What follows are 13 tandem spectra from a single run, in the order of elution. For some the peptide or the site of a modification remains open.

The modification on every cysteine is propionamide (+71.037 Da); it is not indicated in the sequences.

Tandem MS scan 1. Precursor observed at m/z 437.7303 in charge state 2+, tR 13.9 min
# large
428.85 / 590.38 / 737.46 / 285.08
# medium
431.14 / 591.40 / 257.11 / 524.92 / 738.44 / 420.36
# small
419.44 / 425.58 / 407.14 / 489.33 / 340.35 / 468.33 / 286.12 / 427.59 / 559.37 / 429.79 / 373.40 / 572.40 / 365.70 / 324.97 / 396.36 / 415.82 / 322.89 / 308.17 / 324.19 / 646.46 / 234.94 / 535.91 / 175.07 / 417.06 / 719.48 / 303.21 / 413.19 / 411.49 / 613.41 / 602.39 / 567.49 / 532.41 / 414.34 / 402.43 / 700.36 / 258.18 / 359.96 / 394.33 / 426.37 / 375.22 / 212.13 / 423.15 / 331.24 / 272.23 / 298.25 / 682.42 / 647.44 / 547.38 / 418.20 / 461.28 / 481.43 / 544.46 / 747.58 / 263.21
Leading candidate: HFTNLSR
Posterior probability: 0.95
Formula: C38H59N13O11
Precursor mass error: +0.4 ppm
Matched intensity: 63%
Cleavages seen: 5 of 6
Fragment matches: y1 (175.07); y4 (489.33); y5 (590.38); y6 (737.46); b2 (285.08); b5 (613.41); b6 (700.36); y5-H2O (572.40); y6-H2O (719.48); a2 (257.11); precursor-H2O^2+ (428.85); y5 isotope (591.40); y6 isotope (738.44)

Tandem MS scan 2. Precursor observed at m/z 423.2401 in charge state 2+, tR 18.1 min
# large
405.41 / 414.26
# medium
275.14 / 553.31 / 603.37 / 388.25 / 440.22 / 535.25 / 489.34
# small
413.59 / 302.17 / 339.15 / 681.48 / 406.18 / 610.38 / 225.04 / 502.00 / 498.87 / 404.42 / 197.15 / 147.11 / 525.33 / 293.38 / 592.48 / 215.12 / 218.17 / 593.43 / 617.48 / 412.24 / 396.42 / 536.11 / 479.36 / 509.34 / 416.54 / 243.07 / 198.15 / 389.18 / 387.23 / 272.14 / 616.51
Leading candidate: EINTLGAK
Posterior probability: 0.99
Formula: C36H64N10O13
Precursor mass error: +0.3 ppm
Matched intensity: 54%
Cleavages seen: 6 of 7
Fragment matches: y1 (147.11); y2 (218.17); y3 (275.14); y4 (388.25); y5 (489.34); y6 (603.37); y6^2+ (302.17); b2-H2O (225.04); b3-H2O (339.15); b4-H2O (440.22); b5-H2O (553.31); b6-H2O (610.38); b7-H2O (681.48); a2 (215.12); precursor-H2O^2+ (414.26); y4 isotope (389.18)

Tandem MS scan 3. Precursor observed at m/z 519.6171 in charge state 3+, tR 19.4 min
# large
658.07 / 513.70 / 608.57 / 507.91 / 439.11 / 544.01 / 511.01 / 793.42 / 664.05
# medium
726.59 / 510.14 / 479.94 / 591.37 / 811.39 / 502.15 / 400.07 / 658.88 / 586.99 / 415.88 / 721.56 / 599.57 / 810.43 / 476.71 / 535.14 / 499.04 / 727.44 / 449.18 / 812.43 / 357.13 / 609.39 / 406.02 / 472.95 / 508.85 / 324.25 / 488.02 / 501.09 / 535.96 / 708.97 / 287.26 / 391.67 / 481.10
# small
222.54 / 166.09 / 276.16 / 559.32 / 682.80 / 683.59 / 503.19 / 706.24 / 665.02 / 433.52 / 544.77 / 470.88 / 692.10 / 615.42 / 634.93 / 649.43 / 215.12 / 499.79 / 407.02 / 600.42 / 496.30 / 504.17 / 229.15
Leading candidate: EIVEQKQEELRR
Posterior probability: 0.95
Formula: C65H113N21O23
Precursor mass error: -1.5 ppm
Matched intensity: 43%
Cleavages seen: 9 of 11
Fragment matches: y2^2+ (166.09); y4^2+ (287.26); y6^2+ (415.88); y7^2+ (479.94); y8^2+ (544.01); y9^2+ (608.57); y9^3+ (406.02); y10^2+ (658.07); y10^3+ (439.11); y11^3+ (476.71); b11^2+ (692.10); b3-H2O (324.25); a2 (215.12); precursor-H2O^3+ (513.70)

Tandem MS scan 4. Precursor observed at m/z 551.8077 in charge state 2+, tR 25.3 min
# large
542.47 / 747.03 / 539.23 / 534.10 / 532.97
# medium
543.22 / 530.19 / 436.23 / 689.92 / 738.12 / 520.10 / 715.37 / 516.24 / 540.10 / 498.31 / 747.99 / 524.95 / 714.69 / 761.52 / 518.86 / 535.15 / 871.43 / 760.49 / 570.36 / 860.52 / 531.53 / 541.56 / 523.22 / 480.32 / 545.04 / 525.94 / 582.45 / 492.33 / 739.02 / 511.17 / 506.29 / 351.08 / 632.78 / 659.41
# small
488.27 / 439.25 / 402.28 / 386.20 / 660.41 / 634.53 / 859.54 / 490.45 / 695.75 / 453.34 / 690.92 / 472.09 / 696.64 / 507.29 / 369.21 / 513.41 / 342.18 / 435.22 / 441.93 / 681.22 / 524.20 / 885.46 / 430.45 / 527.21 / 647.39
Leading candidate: no reliable match

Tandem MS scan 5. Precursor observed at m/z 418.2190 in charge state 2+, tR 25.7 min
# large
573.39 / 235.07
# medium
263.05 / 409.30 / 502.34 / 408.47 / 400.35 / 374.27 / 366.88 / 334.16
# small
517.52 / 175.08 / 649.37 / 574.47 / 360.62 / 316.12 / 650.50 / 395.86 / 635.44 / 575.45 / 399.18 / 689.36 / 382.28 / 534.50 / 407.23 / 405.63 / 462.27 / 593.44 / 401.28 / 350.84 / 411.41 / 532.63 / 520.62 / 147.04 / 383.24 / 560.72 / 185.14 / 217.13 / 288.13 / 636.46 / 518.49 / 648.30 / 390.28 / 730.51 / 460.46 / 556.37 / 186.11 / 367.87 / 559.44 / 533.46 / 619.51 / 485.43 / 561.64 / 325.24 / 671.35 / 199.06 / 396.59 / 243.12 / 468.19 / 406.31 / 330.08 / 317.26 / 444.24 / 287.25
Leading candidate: DFAQGGLK
Posterior probability: 0.95
Formula: C37H58N10O12
Precursor mass error: -0.1 ppm
Matched intensity: 61%
Cleavages seen: 4 of 7
Fragment matches: y4 (374.27); y5 (502.34); y6 (573.39); b2 (263.05); b3 (334.16); b4 (462.27); b7 (689.36); b3-H2O (316.12); a2 (235.07); precursor-H2O^2+ (409.30); y6 isotope (574.47)

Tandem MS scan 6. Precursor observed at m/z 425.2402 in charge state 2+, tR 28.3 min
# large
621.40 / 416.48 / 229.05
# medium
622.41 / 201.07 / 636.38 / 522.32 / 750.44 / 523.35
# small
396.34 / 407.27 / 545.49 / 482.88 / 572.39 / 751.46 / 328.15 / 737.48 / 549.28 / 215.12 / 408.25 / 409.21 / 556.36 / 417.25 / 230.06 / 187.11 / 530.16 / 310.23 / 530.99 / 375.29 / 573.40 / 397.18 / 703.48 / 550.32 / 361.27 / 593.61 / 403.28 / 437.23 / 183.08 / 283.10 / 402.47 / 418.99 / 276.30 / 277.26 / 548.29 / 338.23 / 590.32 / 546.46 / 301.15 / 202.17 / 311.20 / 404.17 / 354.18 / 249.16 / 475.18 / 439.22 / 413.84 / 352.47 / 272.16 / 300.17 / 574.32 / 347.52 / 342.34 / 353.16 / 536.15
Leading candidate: VEVFVEK
Posterior probability: 0.95
Formula: C40H64N8O12
Precursor mass error: +1.7 ppm
Matched intensity: 66%
Cleavages seen: 6 of 6
Fragment matches: y2 (276.30); y3 (375.29); y4 (522.32); y5 (621.40); y6 (750.44); b2 (229.05); b3 (328.15); b6 (703.48); b3-H2O (310.23); b5-H2O (556.36); a2 (201.07); precursor-H2O^2+ (416.48); y5 isotope (622.41); y6 isotope (751.46)

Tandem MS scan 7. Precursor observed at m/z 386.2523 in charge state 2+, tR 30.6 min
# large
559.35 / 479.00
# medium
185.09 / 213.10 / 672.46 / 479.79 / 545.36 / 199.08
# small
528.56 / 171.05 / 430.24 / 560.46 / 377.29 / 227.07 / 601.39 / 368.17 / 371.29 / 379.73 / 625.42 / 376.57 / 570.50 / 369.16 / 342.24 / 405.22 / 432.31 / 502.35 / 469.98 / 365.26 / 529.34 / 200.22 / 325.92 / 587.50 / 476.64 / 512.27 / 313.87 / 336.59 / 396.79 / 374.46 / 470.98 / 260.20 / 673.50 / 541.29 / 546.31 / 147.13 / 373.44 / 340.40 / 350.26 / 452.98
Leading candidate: VLEAVIK
Posterior probability: 0.70
Fragment matches: y4 (430.24); y5 (559.35); y6 (672.46); b2 (213.10); b6 (625.42); a2 (185.09); precursor-H2O^2+ (377.29); y5 isotope (560.46); y6 isotope (673.50)

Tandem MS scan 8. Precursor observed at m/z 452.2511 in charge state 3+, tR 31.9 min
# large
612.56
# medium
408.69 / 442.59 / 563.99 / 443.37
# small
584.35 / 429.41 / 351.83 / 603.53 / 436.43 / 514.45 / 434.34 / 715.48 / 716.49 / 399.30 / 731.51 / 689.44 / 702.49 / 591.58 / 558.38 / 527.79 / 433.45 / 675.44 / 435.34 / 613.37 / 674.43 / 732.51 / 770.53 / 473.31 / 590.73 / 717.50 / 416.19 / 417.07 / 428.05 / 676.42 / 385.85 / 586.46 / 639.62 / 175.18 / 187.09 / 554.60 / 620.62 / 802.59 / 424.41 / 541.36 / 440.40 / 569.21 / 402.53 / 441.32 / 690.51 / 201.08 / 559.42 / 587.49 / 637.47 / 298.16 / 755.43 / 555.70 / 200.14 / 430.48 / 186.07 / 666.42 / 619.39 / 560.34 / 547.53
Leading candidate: MPVKEPDGGILAK
Posterior probability: 0.85
Formula: C60H103N15O18S
Precursor mass error: -0.8 ppm
Matched intensity: 50%
Cleavages seen: 5 of 12
Fragment matches: y6 (558.38); y8 (770.53); y10^2+ (514.45); y11^2+ (563.99); y12^2+ (612.56); y12^3+ (408.69); b7^2+ (399.30); y6 isotope (559.42)

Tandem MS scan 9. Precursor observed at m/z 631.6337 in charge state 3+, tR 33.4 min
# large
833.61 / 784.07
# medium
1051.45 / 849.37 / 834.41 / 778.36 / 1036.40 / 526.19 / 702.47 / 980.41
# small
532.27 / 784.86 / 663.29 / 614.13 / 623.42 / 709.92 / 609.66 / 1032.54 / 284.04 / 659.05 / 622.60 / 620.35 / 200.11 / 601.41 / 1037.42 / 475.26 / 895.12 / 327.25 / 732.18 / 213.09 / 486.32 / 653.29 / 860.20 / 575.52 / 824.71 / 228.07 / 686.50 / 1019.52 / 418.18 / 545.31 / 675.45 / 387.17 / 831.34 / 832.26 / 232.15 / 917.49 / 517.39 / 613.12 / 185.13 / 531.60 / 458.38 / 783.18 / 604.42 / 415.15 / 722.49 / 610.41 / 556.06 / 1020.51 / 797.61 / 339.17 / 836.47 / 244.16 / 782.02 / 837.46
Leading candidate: NIVYSGNHGFEAEGSGVR
Posterior probability: 0.98
Formula: C81H121N25O28
Precursor mass error: -1.1 ppm
Matched intensity: 44%
Cleavages seen: 8 of 17
Fragment matches: y4 (418.18); y5 (475.26); y7 (675.45); y13^2+ (659.05); y14^2+ (702.47); y15^2+ (784.07); y16^2+ (833.61); b2 (228.07); b3 (327.25); b10^2+ (545.31); b13^2+ (709.92); a2 (200.11)

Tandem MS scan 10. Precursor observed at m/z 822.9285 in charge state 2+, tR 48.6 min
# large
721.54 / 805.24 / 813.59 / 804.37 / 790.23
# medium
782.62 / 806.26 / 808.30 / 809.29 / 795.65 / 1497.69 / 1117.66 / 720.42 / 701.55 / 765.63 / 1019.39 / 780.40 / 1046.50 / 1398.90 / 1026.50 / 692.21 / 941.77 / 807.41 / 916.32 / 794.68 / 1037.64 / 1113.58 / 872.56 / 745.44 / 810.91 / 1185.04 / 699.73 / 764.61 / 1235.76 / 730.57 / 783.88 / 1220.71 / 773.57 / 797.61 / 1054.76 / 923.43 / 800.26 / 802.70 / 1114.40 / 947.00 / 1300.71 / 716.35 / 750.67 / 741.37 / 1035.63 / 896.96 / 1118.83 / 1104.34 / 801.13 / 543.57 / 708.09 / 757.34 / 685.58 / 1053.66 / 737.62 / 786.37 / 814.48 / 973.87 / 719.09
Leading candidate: unknown

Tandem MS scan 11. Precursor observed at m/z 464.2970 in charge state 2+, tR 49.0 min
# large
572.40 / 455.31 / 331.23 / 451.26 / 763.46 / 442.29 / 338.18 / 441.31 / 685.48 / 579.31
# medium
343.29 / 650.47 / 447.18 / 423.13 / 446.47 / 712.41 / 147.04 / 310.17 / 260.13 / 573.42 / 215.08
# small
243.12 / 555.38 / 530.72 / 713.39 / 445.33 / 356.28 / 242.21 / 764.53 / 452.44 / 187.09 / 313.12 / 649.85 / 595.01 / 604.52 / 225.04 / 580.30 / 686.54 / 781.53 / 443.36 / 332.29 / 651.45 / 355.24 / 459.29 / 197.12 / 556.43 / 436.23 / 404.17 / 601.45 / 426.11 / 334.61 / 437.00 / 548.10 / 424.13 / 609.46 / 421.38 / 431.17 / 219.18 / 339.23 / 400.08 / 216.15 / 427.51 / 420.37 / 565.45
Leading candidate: ELILQALK
Posterior probability: 0.98
Formula: C43H78N10O12
Precursor mass error: -0.7 ppm
Matched intensity: 74%
Cleavages seen: 6 of 7
Fragment matches: y1 (147.04); y2 (260.13); y3 (331.23); y4 (459.29); y5 (572.40); y6 (685.48); y6^2+ (343.29); b3 (356.28); y2-H2O (242.21); y4-NH3 (442.29); y5-NH3 (555.38); b2-H2O (225.04); b3-H2O (338.18); b4-H2O (451.26); b5-H2O (579.31); b6-H2O (650.47); b7-H2O (763.46); a2 (215.08); precursor-H2O^2+ (455.31); y4-NH3 isotope (443.36); b4-H2O isotope (452.44); y5 isotope (573.42); y6 isotope (686.54)

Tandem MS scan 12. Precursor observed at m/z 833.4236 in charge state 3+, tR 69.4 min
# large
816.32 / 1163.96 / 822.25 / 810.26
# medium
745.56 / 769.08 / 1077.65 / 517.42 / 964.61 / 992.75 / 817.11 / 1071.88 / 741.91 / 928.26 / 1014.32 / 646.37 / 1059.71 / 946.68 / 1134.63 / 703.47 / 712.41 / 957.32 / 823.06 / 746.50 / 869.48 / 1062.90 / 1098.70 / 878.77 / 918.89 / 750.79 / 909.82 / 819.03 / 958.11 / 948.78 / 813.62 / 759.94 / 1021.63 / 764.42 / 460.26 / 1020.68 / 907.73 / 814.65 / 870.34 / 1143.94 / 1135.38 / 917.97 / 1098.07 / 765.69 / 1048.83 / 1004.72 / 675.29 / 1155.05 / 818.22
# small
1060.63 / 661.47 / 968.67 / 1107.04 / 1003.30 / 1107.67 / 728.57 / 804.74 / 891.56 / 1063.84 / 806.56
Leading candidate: no reliable match

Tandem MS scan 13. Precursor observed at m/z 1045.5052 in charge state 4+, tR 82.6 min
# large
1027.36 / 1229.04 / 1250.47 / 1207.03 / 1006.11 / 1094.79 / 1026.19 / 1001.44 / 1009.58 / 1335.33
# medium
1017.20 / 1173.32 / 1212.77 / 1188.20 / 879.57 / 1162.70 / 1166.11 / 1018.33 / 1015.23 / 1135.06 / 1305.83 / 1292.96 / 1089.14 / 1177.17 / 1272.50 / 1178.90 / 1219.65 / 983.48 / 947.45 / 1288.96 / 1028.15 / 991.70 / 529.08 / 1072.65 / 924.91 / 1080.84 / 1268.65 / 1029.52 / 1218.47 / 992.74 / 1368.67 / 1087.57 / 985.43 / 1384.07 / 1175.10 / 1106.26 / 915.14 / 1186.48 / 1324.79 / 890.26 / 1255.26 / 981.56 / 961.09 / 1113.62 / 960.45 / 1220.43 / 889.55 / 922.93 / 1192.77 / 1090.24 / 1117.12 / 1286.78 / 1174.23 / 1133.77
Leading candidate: none found

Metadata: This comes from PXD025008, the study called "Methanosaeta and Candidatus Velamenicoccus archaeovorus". Sample details: run type: fraction series; organism: Methanosaeta and Candidatus Velamenicoccus archaeovorus (enrichment culture); material: cells; medium: methanogenic medium with limonene as carbon source; extract: 10 000 S pellet (10kS cells); fraction: gel slice 02. enzyme=trypsin. The mass spectrometer used was LTQ Orbitrap Velos, with CID as the fragmentation method. Fragments were measured at unit resolution, so match them within 0.5 m/z.